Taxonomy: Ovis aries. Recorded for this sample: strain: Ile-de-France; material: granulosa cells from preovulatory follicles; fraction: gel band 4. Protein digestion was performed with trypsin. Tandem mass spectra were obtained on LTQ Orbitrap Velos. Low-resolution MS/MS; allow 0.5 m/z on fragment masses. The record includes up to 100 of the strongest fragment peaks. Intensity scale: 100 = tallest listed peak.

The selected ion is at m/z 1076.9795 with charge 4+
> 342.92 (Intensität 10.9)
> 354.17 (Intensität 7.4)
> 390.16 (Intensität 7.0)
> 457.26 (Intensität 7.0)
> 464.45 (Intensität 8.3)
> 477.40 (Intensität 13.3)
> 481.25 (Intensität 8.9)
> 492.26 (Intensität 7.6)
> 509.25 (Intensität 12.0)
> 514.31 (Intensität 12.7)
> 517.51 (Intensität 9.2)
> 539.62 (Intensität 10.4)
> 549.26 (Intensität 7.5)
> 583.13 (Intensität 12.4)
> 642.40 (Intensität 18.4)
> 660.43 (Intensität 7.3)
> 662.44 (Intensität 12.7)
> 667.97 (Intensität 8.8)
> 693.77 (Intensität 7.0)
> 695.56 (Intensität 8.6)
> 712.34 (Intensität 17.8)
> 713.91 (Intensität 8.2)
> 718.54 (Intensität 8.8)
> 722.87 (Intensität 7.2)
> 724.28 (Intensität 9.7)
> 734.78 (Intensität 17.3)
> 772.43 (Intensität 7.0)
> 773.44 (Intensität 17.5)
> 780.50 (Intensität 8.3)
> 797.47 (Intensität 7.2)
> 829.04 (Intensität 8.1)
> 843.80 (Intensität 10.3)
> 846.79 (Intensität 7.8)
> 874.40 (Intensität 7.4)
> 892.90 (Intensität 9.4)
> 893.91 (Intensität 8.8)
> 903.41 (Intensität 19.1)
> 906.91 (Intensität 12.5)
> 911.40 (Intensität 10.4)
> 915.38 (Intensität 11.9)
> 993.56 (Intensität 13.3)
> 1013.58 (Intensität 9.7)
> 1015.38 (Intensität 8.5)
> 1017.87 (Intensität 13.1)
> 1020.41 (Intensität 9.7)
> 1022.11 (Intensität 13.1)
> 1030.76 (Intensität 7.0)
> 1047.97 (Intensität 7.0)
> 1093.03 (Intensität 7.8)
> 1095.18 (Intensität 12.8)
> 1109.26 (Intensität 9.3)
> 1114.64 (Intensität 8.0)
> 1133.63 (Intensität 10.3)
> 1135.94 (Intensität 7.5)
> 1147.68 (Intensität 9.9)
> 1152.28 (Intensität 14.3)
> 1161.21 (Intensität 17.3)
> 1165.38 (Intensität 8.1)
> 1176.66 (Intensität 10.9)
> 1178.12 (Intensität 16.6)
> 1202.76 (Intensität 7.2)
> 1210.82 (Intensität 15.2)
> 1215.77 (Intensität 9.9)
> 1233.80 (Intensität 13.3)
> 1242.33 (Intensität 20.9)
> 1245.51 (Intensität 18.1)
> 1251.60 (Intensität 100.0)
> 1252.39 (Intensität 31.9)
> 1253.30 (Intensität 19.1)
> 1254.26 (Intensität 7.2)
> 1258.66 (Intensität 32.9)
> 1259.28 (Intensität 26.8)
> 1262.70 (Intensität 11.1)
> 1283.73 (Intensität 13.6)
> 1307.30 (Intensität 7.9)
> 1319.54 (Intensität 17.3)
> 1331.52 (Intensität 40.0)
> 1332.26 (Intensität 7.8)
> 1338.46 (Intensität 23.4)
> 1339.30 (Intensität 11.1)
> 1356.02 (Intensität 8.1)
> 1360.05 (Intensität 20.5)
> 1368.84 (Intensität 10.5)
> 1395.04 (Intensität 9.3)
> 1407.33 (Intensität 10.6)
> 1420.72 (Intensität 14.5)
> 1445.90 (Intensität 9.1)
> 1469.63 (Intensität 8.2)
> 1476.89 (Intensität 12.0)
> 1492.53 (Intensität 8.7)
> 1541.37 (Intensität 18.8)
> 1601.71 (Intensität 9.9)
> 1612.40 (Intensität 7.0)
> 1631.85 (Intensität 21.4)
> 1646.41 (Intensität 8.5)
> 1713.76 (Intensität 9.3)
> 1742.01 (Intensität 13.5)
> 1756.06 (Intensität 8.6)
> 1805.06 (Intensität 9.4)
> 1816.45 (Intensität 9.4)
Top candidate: DNC(+57.02)C(+57.02)ILDERFGSYC(+71.04)PTTC(+57.02)GIADFLSNYQTSVDKDLR
Estimated probability: 0.35
Runners-up: another sequence or form (confidence 0.65)
Precursor neutral mass: 4303.889 Da
Peak annotations: y23^2 or y11 (1338.46); b26^2 (1541.37); y19^3 or b12^2 (734.78); b19^2 (1161.21); b10^2 (662.44); y4-NH3 (514.31); b9 (1176.66); b8 (1020.41); b7-NH3 (874.40); y21^2 (1202.76); b3 (390.16)